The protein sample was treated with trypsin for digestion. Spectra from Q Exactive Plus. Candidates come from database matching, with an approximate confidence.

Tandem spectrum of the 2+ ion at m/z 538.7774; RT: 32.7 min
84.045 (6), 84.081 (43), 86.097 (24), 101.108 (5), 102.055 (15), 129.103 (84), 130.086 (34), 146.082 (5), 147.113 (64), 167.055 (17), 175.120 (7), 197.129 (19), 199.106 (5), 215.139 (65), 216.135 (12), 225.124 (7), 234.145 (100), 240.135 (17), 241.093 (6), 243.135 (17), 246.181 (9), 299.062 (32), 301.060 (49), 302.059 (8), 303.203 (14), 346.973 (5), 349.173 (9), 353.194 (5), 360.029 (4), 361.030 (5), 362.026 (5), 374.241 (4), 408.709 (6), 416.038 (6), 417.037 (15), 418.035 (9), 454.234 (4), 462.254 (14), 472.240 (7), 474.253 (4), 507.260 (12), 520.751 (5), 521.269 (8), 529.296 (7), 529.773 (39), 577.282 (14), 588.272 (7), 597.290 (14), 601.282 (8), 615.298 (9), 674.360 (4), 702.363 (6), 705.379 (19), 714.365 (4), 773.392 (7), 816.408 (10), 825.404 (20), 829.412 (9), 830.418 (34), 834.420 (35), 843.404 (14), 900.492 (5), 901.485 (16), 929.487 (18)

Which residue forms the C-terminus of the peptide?
K (lysine).

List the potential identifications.
EIEKDLDSK (prob. 0.99)

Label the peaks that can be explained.
- y2, 234.145
- y1-H2O, 129.103
- a2, 215.139
- y1, 147.113
- immonium K-NH3, 84.081
- parent-H2O^2, 529.773
- y7, 834.420
- y1-NH3, 130.086
- immonium L/I, 86.097
- b7-H2O, 825.404
- y6, 705.379
- y8-H2O, 929.487
- b2, 243.135
- a1, 102.055
- b7, 843.404
- y5, 577.282
- b5-H2O, 597.290
- y4, 462.254
- y2-H2O, 216.135
- y7-H2O, 816.408
- y3, 349.173
- b5, 615.298
- int KDLD, 472.240
- b2-H2O, 225.124
- y7-H2O^2, 408.709
- immonium E-H2O, 84.045
- immonium K, 101.108
- y6^2, 353.194
- y8^2, 474.253
Apparently also in the isolation window: SRTENIAGVK, 2+, precursor 537.80. Ions: y2 246.181, y3 303.203, y4 374.241, b5 588.272, b8 829.412